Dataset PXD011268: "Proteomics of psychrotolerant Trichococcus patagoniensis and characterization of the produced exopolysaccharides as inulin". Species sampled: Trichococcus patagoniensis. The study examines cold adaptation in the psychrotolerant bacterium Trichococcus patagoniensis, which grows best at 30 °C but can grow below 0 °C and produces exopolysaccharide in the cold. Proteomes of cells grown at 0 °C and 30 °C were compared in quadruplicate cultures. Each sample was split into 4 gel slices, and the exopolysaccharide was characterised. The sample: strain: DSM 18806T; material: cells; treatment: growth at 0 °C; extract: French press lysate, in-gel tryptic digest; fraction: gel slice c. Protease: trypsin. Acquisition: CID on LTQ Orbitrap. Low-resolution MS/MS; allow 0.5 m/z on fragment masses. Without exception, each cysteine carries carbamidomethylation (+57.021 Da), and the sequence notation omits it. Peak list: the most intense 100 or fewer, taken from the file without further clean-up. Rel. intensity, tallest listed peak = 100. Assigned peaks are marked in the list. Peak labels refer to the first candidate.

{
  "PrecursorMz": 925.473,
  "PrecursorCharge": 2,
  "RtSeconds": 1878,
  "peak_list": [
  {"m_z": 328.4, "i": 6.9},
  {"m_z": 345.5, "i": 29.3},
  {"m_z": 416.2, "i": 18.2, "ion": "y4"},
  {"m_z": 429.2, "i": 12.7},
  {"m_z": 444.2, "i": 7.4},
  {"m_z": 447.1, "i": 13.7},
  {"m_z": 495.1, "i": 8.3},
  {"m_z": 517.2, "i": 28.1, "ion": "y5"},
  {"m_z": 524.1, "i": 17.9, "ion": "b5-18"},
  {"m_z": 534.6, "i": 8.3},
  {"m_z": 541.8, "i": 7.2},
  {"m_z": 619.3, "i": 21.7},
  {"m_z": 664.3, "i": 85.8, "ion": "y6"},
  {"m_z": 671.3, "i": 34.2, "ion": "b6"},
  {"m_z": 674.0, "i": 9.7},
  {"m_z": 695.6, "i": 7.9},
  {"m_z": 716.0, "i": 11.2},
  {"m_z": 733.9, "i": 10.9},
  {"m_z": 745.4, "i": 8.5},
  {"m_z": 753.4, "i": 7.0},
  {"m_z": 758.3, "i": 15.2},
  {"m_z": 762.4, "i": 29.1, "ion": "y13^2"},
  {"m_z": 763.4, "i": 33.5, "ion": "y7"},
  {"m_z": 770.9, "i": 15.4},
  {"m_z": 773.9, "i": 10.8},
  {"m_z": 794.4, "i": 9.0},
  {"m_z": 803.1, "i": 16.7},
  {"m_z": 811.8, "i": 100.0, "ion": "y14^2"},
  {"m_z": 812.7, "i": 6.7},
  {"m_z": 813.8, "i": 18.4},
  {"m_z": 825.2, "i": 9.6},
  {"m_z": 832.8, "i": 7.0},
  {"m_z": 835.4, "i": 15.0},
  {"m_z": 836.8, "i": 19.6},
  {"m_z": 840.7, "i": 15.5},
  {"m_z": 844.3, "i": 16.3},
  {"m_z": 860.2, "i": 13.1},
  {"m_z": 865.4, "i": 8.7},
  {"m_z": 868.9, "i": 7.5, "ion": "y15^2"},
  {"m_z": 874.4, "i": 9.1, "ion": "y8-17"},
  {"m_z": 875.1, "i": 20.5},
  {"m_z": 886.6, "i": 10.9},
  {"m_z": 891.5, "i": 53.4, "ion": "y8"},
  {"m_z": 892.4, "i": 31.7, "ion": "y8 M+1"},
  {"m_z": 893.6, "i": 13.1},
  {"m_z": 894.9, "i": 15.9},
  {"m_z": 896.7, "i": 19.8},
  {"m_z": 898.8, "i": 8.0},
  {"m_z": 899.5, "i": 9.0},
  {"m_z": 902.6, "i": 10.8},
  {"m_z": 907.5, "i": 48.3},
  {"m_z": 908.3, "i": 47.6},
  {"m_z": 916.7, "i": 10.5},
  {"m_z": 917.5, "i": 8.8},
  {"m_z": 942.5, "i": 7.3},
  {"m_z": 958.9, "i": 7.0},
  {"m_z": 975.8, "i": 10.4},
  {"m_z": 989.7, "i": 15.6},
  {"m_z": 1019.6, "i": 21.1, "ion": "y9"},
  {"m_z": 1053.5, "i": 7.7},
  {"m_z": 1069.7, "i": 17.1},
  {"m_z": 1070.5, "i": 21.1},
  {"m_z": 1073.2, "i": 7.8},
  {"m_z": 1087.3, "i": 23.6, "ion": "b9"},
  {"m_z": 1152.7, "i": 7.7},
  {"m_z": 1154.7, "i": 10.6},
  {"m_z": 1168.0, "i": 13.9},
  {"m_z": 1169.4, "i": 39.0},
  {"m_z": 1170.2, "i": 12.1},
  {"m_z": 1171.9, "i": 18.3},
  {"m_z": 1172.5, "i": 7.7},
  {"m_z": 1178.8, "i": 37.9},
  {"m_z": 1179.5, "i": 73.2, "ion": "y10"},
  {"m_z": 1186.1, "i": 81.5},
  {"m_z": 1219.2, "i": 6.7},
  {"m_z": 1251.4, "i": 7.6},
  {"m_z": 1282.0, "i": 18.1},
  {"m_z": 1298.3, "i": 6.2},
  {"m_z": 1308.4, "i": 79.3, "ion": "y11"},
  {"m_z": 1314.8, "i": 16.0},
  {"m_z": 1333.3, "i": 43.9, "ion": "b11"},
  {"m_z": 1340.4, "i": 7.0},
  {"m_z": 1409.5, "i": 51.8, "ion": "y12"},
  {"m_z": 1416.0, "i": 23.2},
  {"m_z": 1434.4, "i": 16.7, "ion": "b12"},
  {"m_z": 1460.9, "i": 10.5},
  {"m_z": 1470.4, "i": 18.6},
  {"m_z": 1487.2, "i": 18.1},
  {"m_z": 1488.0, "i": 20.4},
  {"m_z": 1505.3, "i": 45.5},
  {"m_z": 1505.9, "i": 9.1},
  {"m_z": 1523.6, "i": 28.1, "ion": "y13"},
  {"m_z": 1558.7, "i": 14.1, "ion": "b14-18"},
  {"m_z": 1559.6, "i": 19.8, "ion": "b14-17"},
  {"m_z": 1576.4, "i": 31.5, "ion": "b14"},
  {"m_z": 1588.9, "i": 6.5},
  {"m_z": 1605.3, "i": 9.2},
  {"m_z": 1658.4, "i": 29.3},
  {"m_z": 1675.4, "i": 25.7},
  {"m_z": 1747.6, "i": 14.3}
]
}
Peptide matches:
- INVNTECQQVFTAAVR | 99%
Elemental formula: C78H128N24O26S
Calculated mass: 1848.9152 Da
Explained intensity: 41%
Cleavages seen: 13 of 15
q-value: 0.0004
Protein: Fructose-bisphosphate aldolase (C8U37_11733, A0A2T5IF45)
Location: 230-245
Observed mass: 1848.931 Da